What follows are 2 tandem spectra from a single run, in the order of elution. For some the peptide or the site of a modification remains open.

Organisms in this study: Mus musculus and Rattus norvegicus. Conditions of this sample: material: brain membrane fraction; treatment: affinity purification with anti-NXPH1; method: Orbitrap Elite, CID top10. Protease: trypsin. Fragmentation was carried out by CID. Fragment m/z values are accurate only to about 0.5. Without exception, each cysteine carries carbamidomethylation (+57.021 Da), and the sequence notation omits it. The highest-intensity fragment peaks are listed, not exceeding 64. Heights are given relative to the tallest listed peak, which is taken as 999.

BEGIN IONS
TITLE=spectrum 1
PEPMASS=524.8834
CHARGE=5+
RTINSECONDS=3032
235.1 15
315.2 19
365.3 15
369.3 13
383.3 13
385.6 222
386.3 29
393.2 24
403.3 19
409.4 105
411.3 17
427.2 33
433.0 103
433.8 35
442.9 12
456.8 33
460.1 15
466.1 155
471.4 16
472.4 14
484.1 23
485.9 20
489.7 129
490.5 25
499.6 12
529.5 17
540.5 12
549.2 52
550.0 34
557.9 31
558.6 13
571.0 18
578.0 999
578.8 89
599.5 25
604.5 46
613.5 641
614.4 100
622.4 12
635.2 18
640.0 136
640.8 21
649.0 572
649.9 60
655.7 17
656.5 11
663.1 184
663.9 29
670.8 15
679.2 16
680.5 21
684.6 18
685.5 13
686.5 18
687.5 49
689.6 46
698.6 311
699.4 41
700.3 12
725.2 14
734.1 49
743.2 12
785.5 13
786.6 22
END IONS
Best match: VGSSLRPSLEAQAVAPSAEWSKPPR
Est. probability: 0.90
Monoisotopic mass: 2619.3769 Da
Precursor error: +1.4 ppm
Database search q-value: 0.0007
Protein: Protein bassoon (Bsn, O88737)
Labelled peaks: y_6++ at 385.6 | y_10++ at 578.0 | y_12++ at 663.1 | y_13+++ at 466.1 | b_13++ at 649.0 | b_15++ at 734.1 | b_13-H2O++ at 640.0 | b_12++ or y_11++ at 613.5 | y_13++ or b_14++ at 698.6

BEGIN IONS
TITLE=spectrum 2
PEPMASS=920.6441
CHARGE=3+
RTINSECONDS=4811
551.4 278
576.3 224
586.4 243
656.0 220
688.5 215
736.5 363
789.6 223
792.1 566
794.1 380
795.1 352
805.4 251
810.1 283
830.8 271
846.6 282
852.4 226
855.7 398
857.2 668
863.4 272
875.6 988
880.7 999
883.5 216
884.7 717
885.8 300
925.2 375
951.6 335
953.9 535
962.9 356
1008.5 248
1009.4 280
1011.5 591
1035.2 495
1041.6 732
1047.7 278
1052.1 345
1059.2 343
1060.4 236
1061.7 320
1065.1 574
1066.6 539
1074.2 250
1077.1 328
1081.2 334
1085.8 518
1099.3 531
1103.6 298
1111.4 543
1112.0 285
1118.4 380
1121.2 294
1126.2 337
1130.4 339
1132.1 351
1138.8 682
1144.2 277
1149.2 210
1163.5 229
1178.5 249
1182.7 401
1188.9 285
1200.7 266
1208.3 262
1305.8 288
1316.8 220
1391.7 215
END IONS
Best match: none found